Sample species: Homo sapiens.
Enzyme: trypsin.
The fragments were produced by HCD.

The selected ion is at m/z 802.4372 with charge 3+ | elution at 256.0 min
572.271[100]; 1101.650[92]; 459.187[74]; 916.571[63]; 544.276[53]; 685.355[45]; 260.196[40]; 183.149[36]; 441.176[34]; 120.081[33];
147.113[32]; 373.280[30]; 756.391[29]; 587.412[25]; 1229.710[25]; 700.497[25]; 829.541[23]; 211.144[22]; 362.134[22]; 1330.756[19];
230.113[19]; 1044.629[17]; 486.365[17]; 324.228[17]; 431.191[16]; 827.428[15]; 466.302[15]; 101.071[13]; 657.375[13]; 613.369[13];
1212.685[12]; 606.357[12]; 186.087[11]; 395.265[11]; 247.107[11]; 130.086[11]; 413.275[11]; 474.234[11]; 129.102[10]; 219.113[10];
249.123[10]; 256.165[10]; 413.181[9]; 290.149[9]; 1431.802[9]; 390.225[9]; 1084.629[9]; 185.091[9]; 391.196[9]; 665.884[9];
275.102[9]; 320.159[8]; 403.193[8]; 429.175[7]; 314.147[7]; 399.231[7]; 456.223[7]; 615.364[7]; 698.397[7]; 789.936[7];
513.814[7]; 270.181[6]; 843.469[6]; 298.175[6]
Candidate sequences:
1. [Gln->pyro-Glu]-QYSPLLAAFTTQGQSELTLLLK (0.99)
Formula: C111H177N25O34; Error: +0.3 ppm; Explained intensity: 92%; Bonds covered: 20 of 21; Organism: Homo sapiens; Precursor neutral mass: 2404.290 Da; Residues whose order the peaks leave open: Q1-Y2
Fragment assignments: 147.113 -> y1 +K, 260.196 -> y2 +L, 373.280 -> y3 +L, 486.365 -> y4 +L, 587.412 -> y5 +T, 700.497 -> y6 +L, 829.541 -> y7 +E, 916.571 -> y8 +S, 1044.629 -> y9 +Q, 1101.650 -> y10 +G, 1229.710 -> y11 +Q, 615.364 -> y11++, 1330.756 -> y12 +T, 665.884 -> y12++, 1431.802 -> y13 +T, 789.936 -> y14++ +F, 275.102 -> b2 +[Gln->pyro-Glu]-QY, 362.134 -> b3 +S, 459.187 -> b4 +P, 572.271 -> b5 +L, 685.355 -> b6 +L, 756.391 -> b7 +A, 827.428 -> b8 +A, 129.102 -> y1-H2O, 130.086 -> y1-NH3, 513.814 -> y9-H2O++, 1084.629 -> y10-NH3, 1212.685 -> y11-NH3, 606.357 -> y11-H2O++, 441.176 -> b4-H2O, 247.107 -> a2, 431.191 -> a4, 544.276 -> a5, 183.149 -> PL-CO internal, 185.091 -> SP internal, 186.087 -> QG internal, 211.144 -> PL internal, 219.113 -> AF internal, 230.113 -> TQ internal, 249.123 -> FT internal, 256.165 -> LAA internal, 290.149 -> AAF internal, 298.175 -> SPL internal, 314.147 -> QGQ internal, 320.159 -> AFT internal, 324.228 -> PLL internal, 391.196 -> AAFT internal, 395.265 -> PLLA internal, 466.302 -> PLLAA internal, 613.369 -> PLLAAF internal, 101.071 -> imm Q, 120.081 -> imm F